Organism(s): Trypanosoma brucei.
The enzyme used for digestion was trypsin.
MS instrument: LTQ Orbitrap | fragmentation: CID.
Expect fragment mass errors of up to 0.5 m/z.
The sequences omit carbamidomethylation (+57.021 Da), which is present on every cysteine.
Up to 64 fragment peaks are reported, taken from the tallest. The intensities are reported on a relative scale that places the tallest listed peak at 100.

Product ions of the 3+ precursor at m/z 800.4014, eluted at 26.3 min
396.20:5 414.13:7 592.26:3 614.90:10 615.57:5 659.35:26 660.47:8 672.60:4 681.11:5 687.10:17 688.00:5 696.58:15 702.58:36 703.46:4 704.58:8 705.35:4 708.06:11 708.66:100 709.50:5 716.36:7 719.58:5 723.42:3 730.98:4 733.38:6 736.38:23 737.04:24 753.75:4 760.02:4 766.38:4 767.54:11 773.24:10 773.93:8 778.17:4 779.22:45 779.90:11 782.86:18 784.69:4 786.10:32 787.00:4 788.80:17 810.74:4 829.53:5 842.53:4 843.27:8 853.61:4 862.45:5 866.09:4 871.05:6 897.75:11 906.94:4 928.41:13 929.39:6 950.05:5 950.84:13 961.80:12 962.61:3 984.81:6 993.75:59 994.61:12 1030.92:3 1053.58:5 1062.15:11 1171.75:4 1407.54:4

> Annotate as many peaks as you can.
396.20 (b3-H2O) | 414.13 (b3) | 614.90 (y12^2) | 659.35 (y7) | 660.47 (y7 iso1) | 702.58 (y21-H2O^3) | 708.06 (y14^2) | 708.66 (y21^3) | 716.36 (b6) | 736.38 (y15^2) | 786.10 (y16^2) | 829.53 (b7) | 842.53 (y17^2) | 871.05 (b16^2) | 897.75 (y18-H2O^2 or y9) | 928.41 (b8) | 929.39 (b8 iso1) | 950.05 (y19^2) | 993.75 (y20^2) | 1062.15 (y21^2) | 1171.75 (b11)

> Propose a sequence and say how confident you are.
LYHSSQLVGGEALM[Oxidation]THPVSGGSR
Probability correct: 99%

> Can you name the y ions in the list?
y7, y12, y14, y15, y16, y17, y19, y20 and y21.